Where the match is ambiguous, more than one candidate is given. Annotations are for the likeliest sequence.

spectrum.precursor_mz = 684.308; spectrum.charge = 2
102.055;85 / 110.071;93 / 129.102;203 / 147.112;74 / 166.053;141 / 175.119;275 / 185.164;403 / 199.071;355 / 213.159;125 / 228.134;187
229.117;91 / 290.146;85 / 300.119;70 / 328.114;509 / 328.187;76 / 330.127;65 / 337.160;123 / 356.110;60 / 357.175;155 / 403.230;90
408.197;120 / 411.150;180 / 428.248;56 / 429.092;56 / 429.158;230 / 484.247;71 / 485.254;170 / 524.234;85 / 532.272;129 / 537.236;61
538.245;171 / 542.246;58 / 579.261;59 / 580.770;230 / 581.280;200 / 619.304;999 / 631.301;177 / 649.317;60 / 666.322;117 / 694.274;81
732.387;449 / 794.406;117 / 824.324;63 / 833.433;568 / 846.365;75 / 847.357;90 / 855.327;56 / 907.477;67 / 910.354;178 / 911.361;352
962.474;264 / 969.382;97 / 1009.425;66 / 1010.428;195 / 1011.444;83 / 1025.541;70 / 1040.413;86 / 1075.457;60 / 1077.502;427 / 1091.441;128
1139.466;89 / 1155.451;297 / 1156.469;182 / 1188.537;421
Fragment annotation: 147.112: y1 +K, 579.261: y5, 855.327: y7 +M[+15.9949]E, 969.382: y8 +N, 1040.413: y9 +A, 1155.451: y10 +D, 213.159: b2 +LV, 328.187: b3 +D, 129.102: y1-H2O, 1091.441: y10-CH4SO, 185.164: a2, 102.055: Imm-E
Best candidate: LVDANM[+15.9949]EEESSK, 0.90
Modifications: oxidation on M6; Chemical formula: C54H90N14O25S; Calculated mass: 1366.5922 Da; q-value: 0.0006; Order not fixed by the main ion series: L1-V2, M6-E7, E8-S11
Another precursor seems to contribute: AGVEVSEDEM[+15.9949]QR (2+), giving 175.119: y1, 228.134: b3, 357.175: b4, 910.354: y7, 1009.425: y8

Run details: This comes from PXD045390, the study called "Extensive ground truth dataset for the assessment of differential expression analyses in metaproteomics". Protease used: trypsin. The measurements used Orbitrap Exploris 480 as the mass spectrometer and HCD for fragmentation.